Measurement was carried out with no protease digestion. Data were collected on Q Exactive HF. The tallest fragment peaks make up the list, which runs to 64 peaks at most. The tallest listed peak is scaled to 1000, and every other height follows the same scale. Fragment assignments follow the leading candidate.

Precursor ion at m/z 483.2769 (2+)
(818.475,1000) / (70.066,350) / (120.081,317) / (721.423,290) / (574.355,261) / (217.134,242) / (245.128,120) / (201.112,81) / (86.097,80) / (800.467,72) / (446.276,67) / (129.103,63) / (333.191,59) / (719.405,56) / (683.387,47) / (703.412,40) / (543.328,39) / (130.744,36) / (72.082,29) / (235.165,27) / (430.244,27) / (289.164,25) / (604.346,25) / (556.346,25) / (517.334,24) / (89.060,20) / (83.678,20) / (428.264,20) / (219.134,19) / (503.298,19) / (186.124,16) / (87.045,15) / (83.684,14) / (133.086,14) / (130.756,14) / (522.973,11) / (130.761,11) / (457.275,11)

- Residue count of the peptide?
  9 residues in total.

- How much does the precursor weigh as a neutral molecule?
  964.539 Da, found by subtracting 1.00728 from the m/z and multiplying the difference by 2.

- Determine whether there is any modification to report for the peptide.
  Modifications to report: none.

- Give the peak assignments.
  219.134 [y2], 517.334 [y5], 574.355 [y6], 721.423 [y7], 818.475 [y8], 245.128 [b2], 556.346 [y6-18], 703.412 [y7-18], 800.467 [y8-18], 217.134 [a2], 186.124 [int GK], 333.191 [int FGK], 430.244 [int PFGK], 446.276 [int FGKI], 543.328 [int PFGKI], 70.066 [immonium P], 72.082 [immonium V], 86.097 [immonium L/I], 120.081 [immonium F]

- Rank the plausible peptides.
  FPFGKIGTV
Match confidence: 0.99

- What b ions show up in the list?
  b2.